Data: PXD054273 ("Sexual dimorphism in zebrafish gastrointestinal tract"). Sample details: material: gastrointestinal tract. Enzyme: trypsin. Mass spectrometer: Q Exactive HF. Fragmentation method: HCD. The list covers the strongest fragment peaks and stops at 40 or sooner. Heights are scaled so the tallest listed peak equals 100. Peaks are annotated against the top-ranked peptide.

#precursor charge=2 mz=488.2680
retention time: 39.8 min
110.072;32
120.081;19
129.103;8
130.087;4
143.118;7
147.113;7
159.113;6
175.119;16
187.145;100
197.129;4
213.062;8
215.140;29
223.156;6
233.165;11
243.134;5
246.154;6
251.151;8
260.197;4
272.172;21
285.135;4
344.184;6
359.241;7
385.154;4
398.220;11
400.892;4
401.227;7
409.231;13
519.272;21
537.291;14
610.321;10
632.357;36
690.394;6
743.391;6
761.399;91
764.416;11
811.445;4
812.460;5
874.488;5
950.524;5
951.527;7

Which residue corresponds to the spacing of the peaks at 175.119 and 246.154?
The match is alanine (A): gap 71.035, residue mass 71.037.

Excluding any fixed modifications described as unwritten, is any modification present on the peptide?
Yes, the peptide carries carbamidomethylation on C5.

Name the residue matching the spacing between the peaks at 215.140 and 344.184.
Gap of 129.044 observed, consistent with residue mass 129.043 for glutamate (E).

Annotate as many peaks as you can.
175.119: y1 +R
246.154: y2 +A
359.241: y3 +I
519.272: y4 +C[+57.0215]
632.357: y5 +L
761.399: y6 +E
874.488: y7 +L
215.140: b2 +TL
344.184: b3 +E
743.391: y6-18
197.129: b2-18
187.145: a2
243.134: int. LE

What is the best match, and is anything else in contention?
TLELC[+57.0215]IAR (prob. 0.99)

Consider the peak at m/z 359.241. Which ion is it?
The peak at m/z 359.241 comes from y3, that is, the last 3 residues (IAR), charge 1+.